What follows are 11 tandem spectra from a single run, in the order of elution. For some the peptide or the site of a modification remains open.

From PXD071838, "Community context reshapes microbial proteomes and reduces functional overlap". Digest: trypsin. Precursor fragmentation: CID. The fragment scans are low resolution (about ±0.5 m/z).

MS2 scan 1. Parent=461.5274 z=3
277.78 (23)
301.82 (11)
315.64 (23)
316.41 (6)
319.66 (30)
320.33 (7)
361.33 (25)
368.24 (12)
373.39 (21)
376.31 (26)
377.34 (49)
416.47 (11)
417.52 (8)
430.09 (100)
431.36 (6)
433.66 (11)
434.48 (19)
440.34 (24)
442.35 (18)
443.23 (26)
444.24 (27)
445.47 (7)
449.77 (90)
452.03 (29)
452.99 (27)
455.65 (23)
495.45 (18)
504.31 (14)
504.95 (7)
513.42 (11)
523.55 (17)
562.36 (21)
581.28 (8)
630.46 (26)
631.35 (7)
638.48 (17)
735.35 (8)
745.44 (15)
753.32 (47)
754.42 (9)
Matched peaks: y4 = 376.31; y6 = 638.48; y6++ = 319.66; y7 = 753.32; y7++ = 377.34; b4 = 442.35; b6 = 630.46; b7 = 745.44; b7++ = 373.39; b9++ = 504.31; y7-H2O = 735.35; b9-H2O++ = 495.45; b11-H2O++ = 581.28; parent-H2O+++ = 455.65; b6 M+1 = 631.35; y7 M+1 = 754.42
Rank 1: GRVEGMDDM[+15.9949]GN[+0.9840]GK [60%]; or none of these [40%]

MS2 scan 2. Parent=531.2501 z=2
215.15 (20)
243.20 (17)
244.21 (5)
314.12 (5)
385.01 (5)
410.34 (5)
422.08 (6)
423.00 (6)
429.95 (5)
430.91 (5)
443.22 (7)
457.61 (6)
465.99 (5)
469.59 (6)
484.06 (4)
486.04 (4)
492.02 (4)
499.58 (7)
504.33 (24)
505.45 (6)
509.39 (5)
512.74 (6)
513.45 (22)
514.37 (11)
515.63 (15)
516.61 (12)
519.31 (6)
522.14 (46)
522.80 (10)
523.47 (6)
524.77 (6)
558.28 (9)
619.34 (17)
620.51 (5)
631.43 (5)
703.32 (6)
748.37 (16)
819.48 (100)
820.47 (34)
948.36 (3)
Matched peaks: y4 = 504.33; y5 = 619.34; y6 = 748.37; y7 = 819.48; y7++ = 410.34; y8 = 948.36; b2 = 243.20; b3 = 314.12; b4 = 443.22; b5 = 558.28; a2 = 215.15; parent-H2O++ = 522.14; y4 M+1 = 505.45; y5 M+1 = 620.51; y7 M+1 = 820.47
Rank 1: LQ[+0.9840]AEDPTMR [98%]
Theoretical neutral mass: 1060.4859 Da
Backbone bonds with an ion: 5 of 8

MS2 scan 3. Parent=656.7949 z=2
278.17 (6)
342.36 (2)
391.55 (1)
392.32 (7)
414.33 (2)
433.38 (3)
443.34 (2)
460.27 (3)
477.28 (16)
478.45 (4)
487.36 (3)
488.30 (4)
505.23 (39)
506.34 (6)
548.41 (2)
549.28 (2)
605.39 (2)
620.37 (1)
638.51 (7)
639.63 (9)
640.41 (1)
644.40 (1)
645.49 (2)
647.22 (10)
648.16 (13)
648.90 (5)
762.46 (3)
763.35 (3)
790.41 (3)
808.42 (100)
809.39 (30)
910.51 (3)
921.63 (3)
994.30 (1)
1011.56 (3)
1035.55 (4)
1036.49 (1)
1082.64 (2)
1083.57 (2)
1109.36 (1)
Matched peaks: y4 = 433.38; y5 = 548.41; y7 = 808.42; y8 = 921.63; y9 = 1035.55; b2 = 278.17; b3 = 392.32; b4 = 505.23; y7-H2O = 790.41; b4-H2O = 487.36; b4-NH3 = 488.30; a4 = 477.28; parent-H2O++ = 648.16; b4 M+1 = 506.34; y7 M+1 = 809.39; y9 M+1 = 1036.49
Rank 1: YNNIPYDNN[+0.9840]GK [95%]
Theoretical neutral mass: 1311.5731 Da
Backbone bonds with an ion: 5 of 10

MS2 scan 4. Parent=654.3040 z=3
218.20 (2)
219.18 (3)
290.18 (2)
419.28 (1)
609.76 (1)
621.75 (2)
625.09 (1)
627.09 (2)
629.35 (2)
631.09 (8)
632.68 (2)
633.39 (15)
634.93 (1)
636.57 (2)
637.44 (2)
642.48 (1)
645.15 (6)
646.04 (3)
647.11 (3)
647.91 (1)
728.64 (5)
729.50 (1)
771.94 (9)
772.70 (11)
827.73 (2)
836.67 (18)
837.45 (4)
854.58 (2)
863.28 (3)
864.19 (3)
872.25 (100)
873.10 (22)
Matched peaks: y6 = 629.35; y13++ = 728.64; y14++ = 771.94; y15++ = 836.67; y16++ = 872.25; y17+++ = 631.09; b2 = 219.18; b3 = 290.18
Rank 1: AM[+15.9949]AESYGYDISQPAKN[+0.9840]AK [80%]; or AM[+15.9949]AESYGYDISQ[+0.9840]PAKNAK [5%]; or none of these [15%]
Positional isomers that this scan does not fully resolve.

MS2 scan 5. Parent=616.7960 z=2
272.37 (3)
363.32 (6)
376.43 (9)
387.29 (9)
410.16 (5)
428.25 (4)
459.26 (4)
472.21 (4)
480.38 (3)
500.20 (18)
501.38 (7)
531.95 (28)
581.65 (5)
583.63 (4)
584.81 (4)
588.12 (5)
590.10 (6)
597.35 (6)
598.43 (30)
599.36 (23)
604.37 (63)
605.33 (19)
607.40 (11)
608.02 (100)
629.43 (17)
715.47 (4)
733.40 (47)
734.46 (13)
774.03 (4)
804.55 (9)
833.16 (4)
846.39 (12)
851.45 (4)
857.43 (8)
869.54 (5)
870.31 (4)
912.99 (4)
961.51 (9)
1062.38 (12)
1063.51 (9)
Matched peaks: y4 = 376.43; y6 = 604.37; y7 = 733.40; y8 = 846.39; y9 = 961.51; y10 = 1062.38; y10++ = 531.95; b3 = 272.37; b4 = 387.29; b5 = 500.20; b6 = 629.43; b8 = 857.43; y7-H2O = 715.47; parent-H2O++ = 608.02; b5 M+1 = 501.38; y6 M+1 = 605.33; y7 M+1 = 734.46; y10 M+1 = 1063.51
Rank 1: AVTDIEPMN[+0.9840]GGK [90%]
Theoretical neutral mass: 1231.5755 Da
Backbone bonds with an ion: 6 of 11

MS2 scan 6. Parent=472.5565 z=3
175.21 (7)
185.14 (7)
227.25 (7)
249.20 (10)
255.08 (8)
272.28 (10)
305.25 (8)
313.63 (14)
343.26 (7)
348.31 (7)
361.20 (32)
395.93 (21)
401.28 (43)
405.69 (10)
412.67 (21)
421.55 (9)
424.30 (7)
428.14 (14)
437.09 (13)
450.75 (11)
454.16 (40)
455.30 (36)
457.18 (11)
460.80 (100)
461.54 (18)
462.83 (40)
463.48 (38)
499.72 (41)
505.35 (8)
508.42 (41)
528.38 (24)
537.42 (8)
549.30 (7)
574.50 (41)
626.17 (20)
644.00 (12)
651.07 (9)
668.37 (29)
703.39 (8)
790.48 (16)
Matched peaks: y1 = 175.21; y2 = 361.20; y4 = 574.50; y5 = 703.39; y6 = 790.48; y6++ = 395.93; y8++ = 508.42; y11++ = 651.07; b3 = 272.28; b4 = 401.28; b6 = 626.17; b6++ = 313.63; b10++ = 528.38; y2-H2O = 343.26; b3-NH3 = 255.08; b7-H2O++ = 348.31; b8-H2O++ = 412.67
Rank 1: N[+0.9840]GVEPQSENVWR [90%]
Theoretical neutral mass: 1414.6477 Da
Backbone bonds with an ion: 8 of 11

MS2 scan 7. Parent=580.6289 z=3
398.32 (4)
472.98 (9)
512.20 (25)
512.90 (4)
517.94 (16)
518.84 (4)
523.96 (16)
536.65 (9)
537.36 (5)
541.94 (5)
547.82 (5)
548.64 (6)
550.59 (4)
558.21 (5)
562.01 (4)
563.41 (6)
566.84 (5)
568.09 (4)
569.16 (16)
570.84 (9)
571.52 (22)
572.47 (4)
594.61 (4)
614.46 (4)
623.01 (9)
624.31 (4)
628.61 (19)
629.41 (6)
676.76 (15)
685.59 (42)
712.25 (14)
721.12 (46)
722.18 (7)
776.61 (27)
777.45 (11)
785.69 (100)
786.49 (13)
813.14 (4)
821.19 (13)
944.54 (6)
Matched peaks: y8 = 944.54; y8++ = 472.98; y11++ = 628.61; y12++ = 685.59; y13++ = 721.12; y14++ = 785.69; y14+++ = 523.96; y15++ = 821.19; y14-H2O++ = 776.61
Rank 1: VAQ[+0.9840]ANTPLDAEGHFIR [45%]; or VAQAN[+0.9840]TPLDAEGHFIR [45%]
Positional isomers that this scan does not fully resolve.

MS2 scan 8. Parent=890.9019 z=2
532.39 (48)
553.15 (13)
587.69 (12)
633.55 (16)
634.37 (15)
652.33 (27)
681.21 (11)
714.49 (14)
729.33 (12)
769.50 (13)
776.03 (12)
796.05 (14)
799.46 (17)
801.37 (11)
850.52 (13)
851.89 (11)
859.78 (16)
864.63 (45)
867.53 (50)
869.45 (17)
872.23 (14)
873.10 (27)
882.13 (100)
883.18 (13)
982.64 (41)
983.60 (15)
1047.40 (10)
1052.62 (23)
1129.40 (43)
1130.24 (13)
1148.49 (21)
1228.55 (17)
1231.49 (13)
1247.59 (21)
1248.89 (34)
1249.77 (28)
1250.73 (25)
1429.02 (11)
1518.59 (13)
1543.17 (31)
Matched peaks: y4 = 532.39; y5 = 633.55; y7 = 867.53; y8 = 982.64; y9 = 1129.40; y10 = 1228.55; y13 = 1543.17; b5 = 553.15; b6 = 652.33; b7 = 799.46; b10 = 1148.49; y7-NH3 = 850.52; b11-H2O = 1231.49; parent-H2O++ = 882.13; y8 M+1 = 983.60; y9 M+1 = 1130.24
Rank 1: THNQ[+0.9840]AVFDAYTPEMR [50%]; or THN[+0.9840]QAVFDAYTPEMR [45%]
Positional isomers that this scan does not fully resolve.

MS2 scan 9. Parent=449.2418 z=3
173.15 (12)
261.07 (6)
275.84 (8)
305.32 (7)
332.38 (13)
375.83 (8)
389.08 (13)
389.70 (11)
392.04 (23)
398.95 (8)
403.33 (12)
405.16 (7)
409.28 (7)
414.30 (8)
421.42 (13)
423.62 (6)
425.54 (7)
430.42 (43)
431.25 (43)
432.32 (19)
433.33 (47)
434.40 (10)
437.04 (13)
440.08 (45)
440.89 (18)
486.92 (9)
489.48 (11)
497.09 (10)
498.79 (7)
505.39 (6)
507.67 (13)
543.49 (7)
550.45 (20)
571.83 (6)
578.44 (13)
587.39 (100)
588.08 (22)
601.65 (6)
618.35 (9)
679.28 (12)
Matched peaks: y3 = 261.07; y4 = 332.38; y5 = 403.33; y6 = 550.45; y6++ = 275.84; y7 = 679.28; y8++ = 375.83; y9++ = 425.54; y11++ = 489.48; y13++ = 587.39; b2 = 173.15; b9++ = 398.95; b12++ = 543.49; b13++ = 571.83; b11-H2O++ = 498.79; b7-H2O or y13-H2O++ = 578.44
Rank 1: ATPVGAVAQ[+0.9840]FAAGGK [99%]
Theoretical neutral mass: 1344.7038 Da
Backbone bonds with an ion: 10 of 14

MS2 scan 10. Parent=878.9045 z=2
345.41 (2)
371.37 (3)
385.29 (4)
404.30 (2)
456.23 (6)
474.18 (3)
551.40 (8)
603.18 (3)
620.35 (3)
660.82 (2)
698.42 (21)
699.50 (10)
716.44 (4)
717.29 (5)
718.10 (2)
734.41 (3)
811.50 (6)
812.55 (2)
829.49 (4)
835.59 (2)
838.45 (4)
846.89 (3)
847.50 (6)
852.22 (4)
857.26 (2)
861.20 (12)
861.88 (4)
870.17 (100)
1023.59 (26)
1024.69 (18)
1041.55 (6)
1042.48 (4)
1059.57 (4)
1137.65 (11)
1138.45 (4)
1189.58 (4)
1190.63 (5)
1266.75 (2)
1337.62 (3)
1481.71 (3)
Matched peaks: y3 = 404.30; y4 = 551.40; y5 = 698.42; y6 = 811.50; y8 = 1023.59; y9 = 1137.65; y11 = 1337.62; b6 = 620.35; b7 = 734.41; b10 = 1059.57; b5-NH3 = 474.18; b6-NH3 = 603.18; b7-H2O = 716.44; b7-NH3 = 717.29; b10-H2O = 1041.55; b11-NH3 = 1189.58; parent-H2O++ = 870.17; y5 M+1 = 699.50; b7-NH3 M+1 = 718.10; y6 M+1 = 812.55; y8 M+1 = 1024.69; y9 M+1 = 1138.45
Rank 1: QM[+15.9949]GSAQ[+0.9840]NPDIFFQTR [95%]
Theoretical neutral mass: 1755.7886 Da
Backbone bonds with an ion: 7 of 14

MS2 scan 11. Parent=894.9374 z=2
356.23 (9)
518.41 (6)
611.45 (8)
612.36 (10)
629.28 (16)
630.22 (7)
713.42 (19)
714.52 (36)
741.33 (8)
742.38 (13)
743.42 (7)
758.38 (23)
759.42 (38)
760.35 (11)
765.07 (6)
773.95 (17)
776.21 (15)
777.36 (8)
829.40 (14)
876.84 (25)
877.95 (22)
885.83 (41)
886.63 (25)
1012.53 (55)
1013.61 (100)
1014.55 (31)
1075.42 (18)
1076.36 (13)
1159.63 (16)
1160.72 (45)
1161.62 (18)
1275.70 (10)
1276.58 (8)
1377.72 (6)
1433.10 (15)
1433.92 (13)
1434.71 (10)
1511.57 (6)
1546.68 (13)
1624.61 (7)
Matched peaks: y4 = 518.41; y6 = 714.52; y7 = 829.40; y9 = 1013.61; y10 = 1160.72; y11 = 1275.70; y14 = 1546.68; y14++ = 773.95; b3 = 356.23; b6 = 629.28; b7 = 776.21; b10 = 1075.42; y14-H2O++ = 765.07; b6-H2O = 611.45; b6-NH3 = 612.36; b7-H2O = 758.38; b7-NH3 = 759.42; b14-H2O = 1511.57; b15-H2O = 1624.61; parent-H2O++ = 885.83; b6 M+1 = 630.22; b7-NH3 M+1 = 760.35; b7 M+1 = 777.36; y9 M+1 = 1014.55; b10 M+1 = 1076.36; y10 M+1 = 1161.62; y11 M+1 = 1276.58
Rank 1: NQLGTDFPSDPVEQ[+0.9840]LK [95%]
Theoretical neutral mass: 1787.8578 Da
Backbone bonds with an ion: 8 of 15